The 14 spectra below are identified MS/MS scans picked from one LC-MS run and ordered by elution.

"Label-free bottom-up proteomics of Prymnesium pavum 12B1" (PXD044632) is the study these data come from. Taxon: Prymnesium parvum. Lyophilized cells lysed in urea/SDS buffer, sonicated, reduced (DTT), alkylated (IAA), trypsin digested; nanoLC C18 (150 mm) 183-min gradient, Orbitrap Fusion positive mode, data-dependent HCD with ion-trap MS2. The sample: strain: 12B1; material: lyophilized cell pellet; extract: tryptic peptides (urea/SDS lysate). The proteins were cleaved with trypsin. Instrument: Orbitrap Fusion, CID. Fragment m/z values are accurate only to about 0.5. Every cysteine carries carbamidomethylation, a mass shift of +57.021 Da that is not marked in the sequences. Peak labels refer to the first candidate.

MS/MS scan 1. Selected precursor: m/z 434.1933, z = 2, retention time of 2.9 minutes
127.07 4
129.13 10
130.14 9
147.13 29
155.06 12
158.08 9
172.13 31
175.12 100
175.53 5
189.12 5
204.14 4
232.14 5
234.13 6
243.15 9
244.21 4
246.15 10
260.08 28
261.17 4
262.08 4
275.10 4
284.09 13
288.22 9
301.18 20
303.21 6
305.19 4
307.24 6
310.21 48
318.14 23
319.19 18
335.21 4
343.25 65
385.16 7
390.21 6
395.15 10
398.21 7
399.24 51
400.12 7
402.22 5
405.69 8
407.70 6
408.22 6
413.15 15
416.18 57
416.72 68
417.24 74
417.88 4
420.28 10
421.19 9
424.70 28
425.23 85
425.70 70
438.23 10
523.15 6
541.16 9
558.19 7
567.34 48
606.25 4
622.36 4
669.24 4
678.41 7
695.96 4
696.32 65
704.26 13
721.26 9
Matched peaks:
147.13 → y1 +K
310.21 → y2 +Y
438.23 → y3 +Q
567.34 → y4 +E
696.32 → y5 +E
405.69 → y6^2 +N
172.13 → b2 +GN
301.18 → b3 +E
558.19 → b5 +EQ
721.26 → b6 +Y
129.13 → y1-H2O
420.28 → y3-H2O
678.41 → y5-H2O
155.06 → b2-NH3
284.09 → b3-NH3
413.15 → b4-NH3
541.16 → b5-NH3
704.26 → b6-NH3
402.22 → a4
425.23 → precursor-H2O^2
Proposed sequence: GNEEQYK
Chance of being right: 0.99
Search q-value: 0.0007
Taxon: Prymnesium parvum

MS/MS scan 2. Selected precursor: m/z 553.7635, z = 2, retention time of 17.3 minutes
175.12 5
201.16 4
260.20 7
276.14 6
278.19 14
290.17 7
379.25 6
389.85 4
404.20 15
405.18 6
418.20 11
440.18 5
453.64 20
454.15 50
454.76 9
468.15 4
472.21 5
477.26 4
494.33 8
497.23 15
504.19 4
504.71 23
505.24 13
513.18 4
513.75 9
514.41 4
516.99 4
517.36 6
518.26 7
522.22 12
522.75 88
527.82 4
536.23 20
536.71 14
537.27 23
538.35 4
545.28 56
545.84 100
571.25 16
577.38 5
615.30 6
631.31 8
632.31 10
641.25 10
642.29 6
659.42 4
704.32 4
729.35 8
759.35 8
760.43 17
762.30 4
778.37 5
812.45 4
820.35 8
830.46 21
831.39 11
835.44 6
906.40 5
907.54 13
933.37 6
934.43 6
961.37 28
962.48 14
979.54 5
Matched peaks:
175.12 → y1 +R
290.17 → y2 +D
404.20 → y3 +N
517.36 → y4 +L
631.31 → y5 +N
759.35 → y6 +Q
906.40 → y7 +M[Oxidation]
454.15 → y7^2
504.19 → y8^2 +T
201.16 → b2 +VT
Proposed sequence: VTM[Oxidation]QNLNDR
Chance of being right: 0.90

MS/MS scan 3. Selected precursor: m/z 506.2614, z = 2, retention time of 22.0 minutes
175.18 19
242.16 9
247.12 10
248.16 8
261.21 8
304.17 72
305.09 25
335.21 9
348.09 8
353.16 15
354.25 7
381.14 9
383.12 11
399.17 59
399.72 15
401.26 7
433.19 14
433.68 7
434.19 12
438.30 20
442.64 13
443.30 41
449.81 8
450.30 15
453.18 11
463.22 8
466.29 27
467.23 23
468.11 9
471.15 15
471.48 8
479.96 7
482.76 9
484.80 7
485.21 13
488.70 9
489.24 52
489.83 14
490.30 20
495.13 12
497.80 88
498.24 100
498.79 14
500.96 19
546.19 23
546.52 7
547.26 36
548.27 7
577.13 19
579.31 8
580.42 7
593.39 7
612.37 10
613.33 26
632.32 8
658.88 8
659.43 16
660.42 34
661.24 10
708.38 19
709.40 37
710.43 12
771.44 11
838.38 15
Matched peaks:
175.18 → y1 +R
304.17 → y2 +E
433.19 → y3 +E
546.19 → y4 +L
659.43 → y5 +L
399.17 → y6^2 +H
353.16 → b4
466.29 → b5 +L
579.31 → b6 +L
708.38 → b7 +E
335.21 → b4-H2O
438.30 → a5
498.24 → precursor-NH3^2
Proposed sequence: AGSHLLEER
Chance of being right: 0.99
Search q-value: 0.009
Taxon: Prymnesium parvum

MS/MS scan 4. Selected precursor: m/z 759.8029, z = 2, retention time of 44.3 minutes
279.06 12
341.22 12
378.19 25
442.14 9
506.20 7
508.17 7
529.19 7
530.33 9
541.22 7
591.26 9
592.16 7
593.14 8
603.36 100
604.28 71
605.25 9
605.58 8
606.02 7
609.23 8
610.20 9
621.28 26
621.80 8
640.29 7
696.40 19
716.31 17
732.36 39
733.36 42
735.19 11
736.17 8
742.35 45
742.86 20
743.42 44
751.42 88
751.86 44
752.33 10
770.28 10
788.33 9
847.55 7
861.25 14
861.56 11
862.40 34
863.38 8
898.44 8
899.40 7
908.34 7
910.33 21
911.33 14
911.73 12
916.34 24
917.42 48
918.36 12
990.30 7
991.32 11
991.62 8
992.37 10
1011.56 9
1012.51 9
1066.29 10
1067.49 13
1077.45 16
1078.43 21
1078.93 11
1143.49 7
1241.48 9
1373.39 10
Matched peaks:
378.19 → y3 +CAK
506.20 → y4 +Q
603.36 → y5 +P
732.36 → y6 +E
861.25 → y7 +E
990.30 → y8 +E
1077.45 → y9 +S
279.06 → b2 +YD
442.14 → b3 +Y
529.19 → b4 +S
916.34 → b7 +EEE
640.29 → b5-H2O
Proposed sequence: YDYSEEEPQCAK
Chance of being right: 0.99
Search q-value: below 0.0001
Taxon: Prymnesium parvum

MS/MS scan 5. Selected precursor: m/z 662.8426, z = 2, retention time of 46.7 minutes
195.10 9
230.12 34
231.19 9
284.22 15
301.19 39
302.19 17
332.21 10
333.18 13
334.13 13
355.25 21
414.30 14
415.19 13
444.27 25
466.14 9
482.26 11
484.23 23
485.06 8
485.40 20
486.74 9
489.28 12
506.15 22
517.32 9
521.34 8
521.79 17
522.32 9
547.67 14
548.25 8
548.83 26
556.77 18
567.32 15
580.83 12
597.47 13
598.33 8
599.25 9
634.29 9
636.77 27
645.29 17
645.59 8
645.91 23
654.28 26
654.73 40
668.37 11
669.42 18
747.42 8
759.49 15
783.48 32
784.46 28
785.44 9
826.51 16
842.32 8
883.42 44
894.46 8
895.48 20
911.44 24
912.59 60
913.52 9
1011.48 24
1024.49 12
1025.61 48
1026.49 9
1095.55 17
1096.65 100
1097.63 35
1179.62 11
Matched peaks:
284.22 → y2 +HK
355.25 → y3 +A
484.23 → y4 +E
597.47 → y5 +I
668.37 → y6 +A
783.48 → y7 +D
911.44 → y8 +Q
1095.55 → y10 +AL
230.12 → b2 +TQ
301.19 → b3 +A
414.30 → b4 +L
521.34 → b10^2
894.46 → y8-NH3
1024.49 → y9 or b10-NH3
654.73 → precursor-NH3^2
485.06 → y4+i
Proposed sequence: TQALQDAIEAHK
Chance of being right: 0.99
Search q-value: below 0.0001
Taxon: Prymnesium parvum

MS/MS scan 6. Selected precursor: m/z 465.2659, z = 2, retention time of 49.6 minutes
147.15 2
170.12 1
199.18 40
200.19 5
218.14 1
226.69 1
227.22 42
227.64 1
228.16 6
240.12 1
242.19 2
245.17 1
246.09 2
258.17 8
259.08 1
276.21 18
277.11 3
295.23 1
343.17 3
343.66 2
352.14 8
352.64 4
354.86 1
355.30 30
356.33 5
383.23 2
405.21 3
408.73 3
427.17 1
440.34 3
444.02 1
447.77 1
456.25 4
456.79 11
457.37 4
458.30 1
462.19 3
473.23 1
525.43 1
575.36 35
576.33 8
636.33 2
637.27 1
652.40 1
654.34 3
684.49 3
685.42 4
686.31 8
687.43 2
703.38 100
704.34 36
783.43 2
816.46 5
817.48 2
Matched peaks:
276.21 → y2 +EK
405.21 → y3 +E
462.19 → y4 +G
575.36 → y5 +L
703.38 → y6 +Q
352.14 → y6^2
816.46 → y7 +L
408.73 → y7^2
227.22 → b2 +LL
355.30 → b3 +Q
654.34 → b6 +LGE
258.17 → y2-H2O
685.42 → y6-H2O
686.31 → y6-NH3
343.17 → y6-H2O^2
199.18 → a2
440.34 → a4
456.25 → precursor-H2O^2
356.33 → b3+i
576.33 → y5+i
687.43 → y6-NH3+i
704.34 → y6+i
817.48 → y7+i
Proposed sequence: LLQLGEEK
Chance of being right: 0.99
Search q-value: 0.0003

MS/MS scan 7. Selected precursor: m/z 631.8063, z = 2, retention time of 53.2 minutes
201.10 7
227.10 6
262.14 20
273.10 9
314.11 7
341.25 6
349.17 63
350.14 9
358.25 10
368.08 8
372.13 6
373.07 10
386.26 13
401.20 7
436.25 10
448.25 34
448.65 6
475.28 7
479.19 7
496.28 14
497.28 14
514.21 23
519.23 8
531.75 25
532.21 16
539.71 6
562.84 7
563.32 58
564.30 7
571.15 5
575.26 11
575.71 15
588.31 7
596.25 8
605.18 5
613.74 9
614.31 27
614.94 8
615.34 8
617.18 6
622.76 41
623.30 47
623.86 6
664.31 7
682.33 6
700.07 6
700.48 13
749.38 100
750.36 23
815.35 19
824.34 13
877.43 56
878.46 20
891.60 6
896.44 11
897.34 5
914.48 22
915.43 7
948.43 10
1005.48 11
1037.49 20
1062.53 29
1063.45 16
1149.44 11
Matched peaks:
262.14 → y2 +SR
349.17 → y3 +S
448.25 → y4 +V
563.32 → y5 +D
749.38 → y6 +W
877.43 → y7 +Q
948.43 → y8 +A
1005.48 → y9 +G
1062.53 → y10 +G
531.75 → y10^2
1149.44 → y11 +S
575.26 → y11^2
201.10 → b2 +LS
386.26 → b5 +GGA
514.21 → b6 +Q
700.48 → b7 +W
815.35 → b8 +D
914.48 → b9 +V
368.08 → b5-H2O
496.28 → b6-H2O
682.33 → b7-H2O
896.44 → b9-H2O
358.25 → a5
623.30 → precursor-H2O^2
350.14 → y3+i
564.30 → y5+i
750.36 → y6+i
878.46 → y7+i
915.43 → b9+i
1063.45 → y10+i
Proposed sequence: LSGGAQWDVSSR
Chance of being right: 0.99
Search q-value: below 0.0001
Taxon: Prymnesium parvum

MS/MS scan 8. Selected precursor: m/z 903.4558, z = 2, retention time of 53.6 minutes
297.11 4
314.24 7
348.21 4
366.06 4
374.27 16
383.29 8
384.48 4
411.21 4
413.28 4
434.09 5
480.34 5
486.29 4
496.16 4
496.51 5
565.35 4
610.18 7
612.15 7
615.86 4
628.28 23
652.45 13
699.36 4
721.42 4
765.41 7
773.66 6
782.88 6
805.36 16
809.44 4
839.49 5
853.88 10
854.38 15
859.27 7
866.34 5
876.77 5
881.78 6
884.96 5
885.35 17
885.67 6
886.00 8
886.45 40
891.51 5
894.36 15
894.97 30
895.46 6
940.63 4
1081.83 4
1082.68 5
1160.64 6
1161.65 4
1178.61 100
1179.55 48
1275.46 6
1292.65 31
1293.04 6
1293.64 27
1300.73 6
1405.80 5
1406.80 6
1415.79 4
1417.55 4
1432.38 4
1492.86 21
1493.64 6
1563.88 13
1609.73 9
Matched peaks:
374.27 → y3 +AKR
652.45 → y5 +YD
765.41 → y6 +I
866.34 → y7 +T
1178.61 → y10 +PTN
1292.65 → y11 +N
1405.80 → y12 +L
1492.86 → y13 +S
1563.88 → y14 +A
314.24 → b3 +NQA
628.28 → b6 +SLN
1160.64 → y10-H2O
297.11 → b3-NH3
383.29 → b4-H2O
809.44 → b8-NH3
1300.73 → b12-NH3
1415.79 → b13-NH3
486.29 → a5
894.36 → precursor-H2O^2
1179.55 → y10+i
Proposed sequence: NQASLNPTNTIYDAKR
Chance of being right: 0.99
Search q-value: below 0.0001
Taxon: Prymnesium parvum

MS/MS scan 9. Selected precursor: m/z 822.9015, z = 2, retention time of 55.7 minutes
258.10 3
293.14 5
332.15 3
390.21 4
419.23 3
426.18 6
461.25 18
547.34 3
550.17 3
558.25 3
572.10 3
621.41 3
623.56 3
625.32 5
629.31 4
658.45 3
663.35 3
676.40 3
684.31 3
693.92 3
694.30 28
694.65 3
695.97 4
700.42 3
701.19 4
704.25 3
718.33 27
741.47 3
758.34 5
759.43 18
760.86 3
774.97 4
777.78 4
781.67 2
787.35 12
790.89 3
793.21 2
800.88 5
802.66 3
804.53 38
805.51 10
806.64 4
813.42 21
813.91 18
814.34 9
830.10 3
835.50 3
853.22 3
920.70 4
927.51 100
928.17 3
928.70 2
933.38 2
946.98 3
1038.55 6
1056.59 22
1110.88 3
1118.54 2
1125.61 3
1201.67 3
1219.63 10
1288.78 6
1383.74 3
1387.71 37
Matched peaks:
419.23 → y3 +IMR
759.43 → y6 +PNE
927.51 → y8 +PA
1056.59 → y9 +E
1219.63 → y10 +Y
1387.71 → y12 +PA
694.30 → y12^2
258.10 → b2 +KE
426.18 → b4 +PA
718.33 → b6 +YE
741.47 → y6-H2O
813.42 → y7-NH3
1038.55 → y9-H2O
1201.67 → y10-H2O
700.42 → b6-H2O
787.35 → a7
813.91 → precursor-H2O^2
Proposed sequence: KEPAYEPAPNEIMR
Chance of being right: 0.99
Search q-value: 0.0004
Taxon: Prymnesium parvum

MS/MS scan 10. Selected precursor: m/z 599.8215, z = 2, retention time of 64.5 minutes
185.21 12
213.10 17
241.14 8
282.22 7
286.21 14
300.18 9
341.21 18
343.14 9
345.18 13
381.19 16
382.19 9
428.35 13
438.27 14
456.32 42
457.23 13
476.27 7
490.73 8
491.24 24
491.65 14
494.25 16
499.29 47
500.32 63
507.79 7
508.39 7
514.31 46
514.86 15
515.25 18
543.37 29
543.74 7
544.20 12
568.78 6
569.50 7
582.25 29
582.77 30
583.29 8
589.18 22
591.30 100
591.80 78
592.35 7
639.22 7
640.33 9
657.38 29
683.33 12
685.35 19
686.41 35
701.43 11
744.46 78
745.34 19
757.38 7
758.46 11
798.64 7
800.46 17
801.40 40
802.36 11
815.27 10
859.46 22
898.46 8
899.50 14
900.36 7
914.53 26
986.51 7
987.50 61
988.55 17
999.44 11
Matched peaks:
499.29 → y5
685.35 → y7 +GE
343.14 → y7^2
800.46 → y8 +D
899.50 → y9 +V
986.51 → y10 +S
213.10 → b2 +VL
300.18 → b3 +S
514.31 → b5 +VD
282.22 → b3-H2O
381.19 → b4-H2O
185.21 → a2
591.30 → precursor-H2O^2
591.80 → precursor-NH3^2
900.36 → y9+i
Proposed sequence: VLSVDGEPLGGR
Chance of being right: 0.90
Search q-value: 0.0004
Taxon: Prymnesium parvum

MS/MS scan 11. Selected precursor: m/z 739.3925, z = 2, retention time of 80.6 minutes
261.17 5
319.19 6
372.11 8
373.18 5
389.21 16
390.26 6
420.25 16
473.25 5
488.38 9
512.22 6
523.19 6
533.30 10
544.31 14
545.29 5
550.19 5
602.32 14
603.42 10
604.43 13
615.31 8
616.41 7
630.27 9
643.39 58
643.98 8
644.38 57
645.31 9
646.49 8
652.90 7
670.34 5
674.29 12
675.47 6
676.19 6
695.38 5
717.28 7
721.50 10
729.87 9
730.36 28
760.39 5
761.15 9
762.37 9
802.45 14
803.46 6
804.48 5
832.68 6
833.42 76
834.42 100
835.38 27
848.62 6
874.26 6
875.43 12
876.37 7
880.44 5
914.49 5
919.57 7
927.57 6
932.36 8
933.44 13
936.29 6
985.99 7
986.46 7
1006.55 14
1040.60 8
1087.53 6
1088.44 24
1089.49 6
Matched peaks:
319.19 → y3 +GSR
420.25 → y4 +T
533.30 → y5 +I
919.57 → y9
1006.55 → y10 +S
674.29 → b7
927.57 → b10-H2O
1040.60 → b11-H2O
675.47 → b7+i
Proposed sequence: SISALSDGTLITGSR
Chance of being right: 0.90
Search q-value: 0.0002
Taxon: Prymnesium parvum

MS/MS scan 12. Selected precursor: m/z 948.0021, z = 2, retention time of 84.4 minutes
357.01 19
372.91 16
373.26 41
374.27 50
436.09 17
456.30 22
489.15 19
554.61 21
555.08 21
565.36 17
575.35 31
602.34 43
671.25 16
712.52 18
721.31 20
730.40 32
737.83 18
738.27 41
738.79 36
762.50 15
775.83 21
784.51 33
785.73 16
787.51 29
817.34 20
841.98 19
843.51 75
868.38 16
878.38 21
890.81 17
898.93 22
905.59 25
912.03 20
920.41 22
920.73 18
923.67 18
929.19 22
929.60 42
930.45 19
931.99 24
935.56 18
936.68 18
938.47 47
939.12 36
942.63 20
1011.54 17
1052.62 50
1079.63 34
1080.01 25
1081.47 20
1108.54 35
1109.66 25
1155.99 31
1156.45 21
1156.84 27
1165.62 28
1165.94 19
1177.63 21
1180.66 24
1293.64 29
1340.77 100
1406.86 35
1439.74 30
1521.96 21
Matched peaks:
374.27 → y3 +NLK
489.15 → y4 +D
602.34 → y5 +I
730.40 → y6 +Q
843.51 → y7 +L
942.63 → y8 +V
1079.63 → y9 +H
1180.66 → y10 +T
1340.77 → y11 +C
1439.74 → y12 +V
784.51 → y13^2 +Q
841.98 → y14^2 +D
456.30 → b4
1052.62 → b9
1165.62 → b10 +L
1293.64 → b11 +Q
1406.86 → b12 +I
939.12 → precursor-H2O^2
Proposed sequence: VLDQVCTHVLQIDNLK
Chance of being right: 0.99
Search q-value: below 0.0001
Taxon: Prymnesium parvum

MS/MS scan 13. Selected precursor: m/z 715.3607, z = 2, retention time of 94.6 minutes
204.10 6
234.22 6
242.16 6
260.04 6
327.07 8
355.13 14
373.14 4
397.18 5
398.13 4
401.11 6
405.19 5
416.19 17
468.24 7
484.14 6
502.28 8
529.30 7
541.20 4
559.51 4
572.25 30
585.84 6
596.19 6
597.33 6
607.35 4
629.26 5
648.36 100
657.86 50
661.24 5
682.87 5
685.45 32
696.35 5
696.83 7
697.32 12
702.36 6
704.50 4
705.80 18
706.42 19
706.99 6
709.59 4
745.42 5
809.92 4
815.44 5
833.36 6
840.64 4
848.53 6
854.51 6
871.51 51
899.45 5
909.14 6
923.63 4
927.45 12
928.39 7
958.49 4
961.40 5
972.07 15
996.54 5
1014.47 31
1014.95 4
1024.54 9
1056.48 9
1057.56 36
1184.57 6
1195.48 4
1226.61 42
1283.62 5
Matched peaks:
204.10 → y2 +GK
416.19 → y4 +PD
572.25 → y5 +R
685.45 → y6 +L
871.51 → y7 +W
1057.56 → y8 +W
529.30 → y8^2
585.84 → y9^2 +L
657.86 → y11^2 +GS
260.04 → b3 +DGS
373.14 → b4 +L
745.42 → b6 +WW
1014.47 → b8 +LR
1226.61 → b10 +PD
1283.62 → b11 +G
854.51 → y7-NH3
242.16 → b3-H2O
355.13 → b4-H2O
541.20 → b5-H2O
996.54 → b8-H2O
706.42 → precursor-H2O^2
Proposed sequence: DGSLWWLRPDGK
Chance of being right: 0.99
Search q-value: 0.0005
Taxon: Prymnesium parvum

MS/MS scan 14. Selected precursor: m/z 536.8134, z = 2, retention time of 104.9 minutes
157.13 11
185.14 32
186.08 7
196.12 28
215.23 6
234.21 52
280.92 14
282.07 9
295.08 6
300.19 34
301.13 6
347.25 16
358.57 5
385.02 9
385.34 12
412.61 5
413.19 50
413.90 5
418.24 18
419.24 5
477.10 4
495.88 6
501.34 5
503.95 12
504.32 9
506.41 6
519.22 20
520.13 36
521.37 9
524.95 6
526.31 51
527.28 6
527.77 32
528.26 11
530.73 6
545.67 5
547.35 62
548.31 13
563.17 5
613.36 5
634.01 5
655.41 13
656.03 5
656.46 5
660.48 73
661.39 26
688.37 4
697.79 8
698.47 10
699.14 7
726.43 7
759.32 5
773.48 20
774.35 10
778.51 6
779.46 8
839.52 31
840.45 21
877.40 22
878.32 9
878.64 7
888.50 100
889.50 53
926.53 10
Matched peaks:
234.21 → y2 +SK
347.25 → y3 +L
418.24 → y4 +A
547.35 → y5 +E
660.48 → y6 +L
773.48 → y7 +L
888.50 → y8 +D
501.34 → y9^2 +L
185.14 → b2 +AL
300.19 → b3 +D
413.19 → b4 +L
526.31 → b5 +L
655.41 → b6 +E
726.43 → b7 +A
839.52 → b8 +L
926.53 → b9 +S
157.13 → a2
385.34 → a4
698.47 → a7
527.77 → precursor-H2O^2
419.24 → y4+i
527.28 → b5+i
548.31 → y5+i
661.39 → y6+i
774.35 → y7+i
840.45 → b8+i
889.50 → y8+i
Proposed sequence: ALDLLEALSK
Chance of being right: 0.99
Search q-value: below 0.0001
Taxon: Prymnesium parvum